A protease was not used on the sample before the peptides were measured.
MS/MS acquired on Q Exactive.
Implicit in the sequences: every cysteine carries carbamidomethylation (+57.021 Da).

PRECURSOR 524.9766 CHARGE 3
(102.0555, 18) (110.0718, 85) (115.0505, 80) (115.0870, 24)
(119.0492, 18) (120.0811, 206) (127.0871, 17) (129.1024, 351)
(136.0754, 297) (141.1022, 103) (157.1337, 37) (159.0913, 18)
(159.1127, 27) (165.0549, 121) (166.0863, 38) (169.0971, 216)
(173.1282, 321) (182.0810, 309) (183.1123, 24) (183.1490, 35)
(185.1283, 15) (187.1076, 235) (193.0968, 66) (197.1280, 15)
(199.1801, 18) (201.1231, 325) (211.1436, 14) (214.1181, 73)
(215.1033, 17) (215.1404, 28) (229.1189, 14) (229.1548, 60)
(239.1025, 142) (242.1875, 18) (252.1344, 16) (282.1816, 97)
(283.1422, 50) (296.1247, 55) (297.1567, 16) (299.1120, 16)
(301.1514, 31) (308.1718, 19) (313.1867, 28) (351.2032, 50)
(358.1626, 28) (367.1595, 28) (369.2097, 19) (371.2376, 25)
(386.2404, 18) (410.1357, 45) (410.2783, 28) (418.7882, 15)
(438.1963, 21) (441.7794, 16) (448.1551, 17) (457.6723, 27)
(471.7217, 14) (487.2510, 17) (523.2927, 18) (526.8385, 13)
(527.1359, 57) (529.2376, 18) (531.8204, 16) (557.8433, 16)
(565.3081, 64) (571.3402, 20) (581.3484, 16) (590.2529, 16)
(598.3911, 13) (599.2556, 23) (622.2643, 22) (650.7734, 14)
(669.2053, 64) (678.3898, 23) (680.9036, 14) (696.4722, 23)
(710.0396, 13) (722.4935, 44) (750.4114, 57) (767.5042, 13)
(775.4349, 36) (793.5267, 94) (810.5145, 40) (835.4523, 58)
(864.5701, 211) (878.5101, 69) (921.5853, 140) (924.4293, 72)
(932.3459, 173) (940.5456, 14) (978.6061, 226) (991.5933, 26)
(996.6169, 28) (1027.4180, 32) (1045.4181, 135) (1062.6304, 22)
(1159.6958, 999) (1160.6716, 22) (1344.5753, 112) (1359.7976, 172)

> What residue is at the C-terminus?
It is tyrosine (Y).

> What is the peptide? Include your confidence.
GGVSLPALKKALAAGGY
Match probability: 0.99

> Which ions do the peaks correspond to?
115.0505 b2 | 136.0754 immonium Y | 182.0810 y1 | 214.1181 b3 | 239.1025 y2 | 282.1816 internal LPA | 283.1422 b4-H2O | 296.1247 y3 | 301.1514 b4 | 313.1867 internal LAAG | 367.1595 y4 | 410.2783 internal PALK | 438.1963 y5 | 531.8204 y11++ | 750.4114 y8 | 878.5101 y9 | 991.5933 y10 | 1062.6304 y11 | 1159.6958 y12 | 1359.7976 y14

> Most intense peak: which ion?
The ion y12 accounts for m/z 1159.6958: the last 12 residues (PALKKALAAGGY), charge 1+.

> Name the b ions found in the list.
b2, b3 and b4.

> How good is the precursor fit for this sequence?
Theoretical m/z = 524.9751, thus error = +2.8 ppm.

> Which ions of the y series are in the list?
y1, y2, y3, y4, y5, y8, y9, y10, y11, y12 and y14.